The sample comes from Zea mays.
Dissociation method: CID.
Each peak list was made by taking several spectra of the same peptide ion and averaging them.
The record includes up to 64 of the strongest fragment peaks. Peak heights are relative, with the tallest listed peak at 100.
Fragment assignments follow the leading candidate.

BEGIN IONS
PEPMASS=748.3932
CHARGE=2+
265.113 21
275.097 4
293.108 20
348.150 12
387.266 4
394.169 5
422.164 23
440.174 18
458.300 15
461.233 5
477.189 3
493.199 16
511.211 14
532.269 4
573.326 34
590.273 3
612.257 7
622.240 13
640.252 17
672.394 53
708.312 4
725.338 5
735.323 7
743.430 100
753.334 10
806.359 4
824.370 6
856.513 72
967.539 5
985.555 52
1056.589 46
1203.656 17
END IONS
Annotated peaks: 387.27 is y3, 458.30 is y4, 573.33 is y5, 672.39 is y6, 743.43 is y7, 856.51 is y8, 985.56 is y9, 1056.59 is y10, 1203.66 is y11, 293.11 is b2, 440.17 is b3, 511.21 is b4, 640.25 is b5, 753.33 is b6, 824.37 is b7, 967.54 is y9-H2O, 275.10 is b2-H2O, 422.16 is b3-H2O, 493.20 is b4-H2O, 622.24 is b5-H2O, 735.32 is b6-H2O, 806.36 is b7-H2O, 265.11 is a2, 612.26 is a5, 725.34 is a6, 348.15 is internal FAE, 461.23 is internal FAEL
Ranked matches: {"EYFAELAVDAVLR": "confident"}
Calculated mass: 1494.7718 Da
Backbone bonds with an ion: 9 of 12